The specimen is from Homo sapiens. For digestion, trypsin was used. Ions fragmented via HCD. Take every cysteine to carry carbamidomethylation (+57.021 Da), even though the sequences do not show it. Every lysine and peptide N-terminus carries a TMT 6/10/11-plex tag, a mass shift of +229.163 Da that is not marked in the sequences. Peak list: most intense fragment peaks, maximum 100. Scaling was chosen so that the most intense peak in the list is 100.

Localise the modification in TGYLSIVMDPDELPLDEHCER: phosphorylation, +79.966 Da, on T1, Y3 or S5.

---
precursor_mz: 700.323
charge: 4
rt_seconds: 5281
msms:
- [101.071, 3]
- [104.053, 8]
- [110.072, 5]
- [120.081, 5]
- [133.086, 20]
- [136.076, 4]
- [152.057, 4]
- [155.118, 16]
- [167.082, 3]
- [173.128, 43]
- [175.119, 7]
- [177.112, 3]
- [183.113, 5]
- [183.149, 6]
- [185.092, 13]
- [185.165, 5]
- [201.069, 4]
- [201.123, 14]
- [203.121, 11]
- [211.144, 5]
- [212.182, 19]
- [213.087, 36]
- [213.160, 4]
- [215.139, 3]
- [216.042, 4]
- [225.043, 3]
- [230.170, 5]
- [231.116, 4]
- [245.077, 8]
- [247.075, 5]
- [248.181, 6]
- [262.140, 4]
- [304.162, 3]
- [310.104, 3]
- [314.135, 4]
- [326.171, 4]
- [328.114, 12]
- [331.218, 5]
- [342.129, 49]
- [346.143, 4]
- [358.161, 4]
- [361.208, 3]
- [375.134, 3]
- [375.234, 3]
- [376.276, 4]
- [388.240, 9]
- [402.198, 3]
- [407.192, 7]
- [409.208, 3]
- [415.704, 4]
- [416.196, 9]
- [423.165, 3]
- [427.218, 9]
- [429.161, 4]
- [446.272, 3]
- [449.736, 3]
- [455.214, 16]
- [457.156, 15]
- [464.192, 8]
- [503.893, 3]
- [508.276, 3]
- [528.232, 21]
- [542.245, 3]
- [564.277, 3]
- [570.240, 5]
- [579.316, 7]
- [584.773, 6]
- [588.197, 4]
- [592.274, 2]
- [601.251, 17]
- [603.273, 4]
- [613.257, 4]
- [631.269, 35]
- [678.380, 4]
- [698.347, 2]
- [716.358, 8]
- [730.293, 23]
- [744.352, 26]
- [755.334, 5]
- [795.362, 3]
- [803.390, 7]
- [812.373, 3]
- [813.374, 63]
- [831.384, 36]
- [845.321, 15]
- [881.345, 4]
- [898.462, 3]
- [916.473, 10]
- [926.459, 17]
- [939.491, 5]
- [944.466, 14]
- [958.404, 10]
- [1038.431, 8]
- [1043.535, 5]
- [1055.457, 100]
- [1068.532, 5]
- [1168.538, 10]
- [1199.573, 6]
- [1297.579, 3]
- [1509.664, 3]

The site that agrees with b1 at 331.218 and b2 at 388.240 is Y3 and not T1. b3 at 631.269 and b4 at 744.352 will fit Y3 but will not fit S5. TGY[+79.9663]LSIVMDPDELPLDEHCER, modified at Y3.

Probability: 0.99
Assignments:
m/z 104.053: imm(M)
m/z 110.072: imm(H)
m/z 136.076: imm(Y)
m/z 173.128: int(LS-28)
m/z 175.119: y1
m/z 183.113: int(LS-18)
m/z 183.149: int(LP-28)
m/z 185.092: int(DP-28)
m/z 185.165: int(IV-28)
m/z 201.123: int(LS)
m/z 203.121: int(VM-28)
m/z 211.144: int(LP)
m/z 213.087: int(DP)
m/z 213.160: int(IV)
m/z 216.042: imm(Y(ph))
m/z 230.170: cleaved tag
m/z 231.116: int(VM)
m/z 245.077: int(DE)
m/z 247.075: int(MD)
m/z 304.162: y2
m/z 326.171: int(PLD)
m/z 328.114: int(DPD)
m/z 331.218: b1
m/z 342.129: int(PDE)
m/z 346.143: int(VMD)
m/z 358.161: int(DEL)
m/z 388.240: b2
m/z 423.165: y6(2+)
m/z 455.214: int(PDEL)
m/z 457.156: int(DPDE)
m/z 464.192: y3
m/z 503.893: y12(3+)
m/z 528.232: y8(2+)
m/z 584.773: y9(2+)
m/z 592.274: int(PLDEH)
m/z 601.251: y4
m/z 603.273: a3
m/z 613.257: b3-18
m/z 631.269: b3
m/z 716.358: a4
m/z 730.293: y5
m/z 744.352: b4
m/z 755.334: y12(2+)
m/z 803.390: a5
m/z 813.374: b5-18
m/z 831.384: b5
m/z 845.321: y6
m/z 916.473: a6
m/z 926.459: b6-18
m/z 944.466: b6
m/z 958.404: y7
m/z 1038.431: y8-17
m/z 1043.535: b7
m/z 1055.457: y8
m/z 1168.538: y9
m/z 1297.579: y10
m/z 1509.664: y12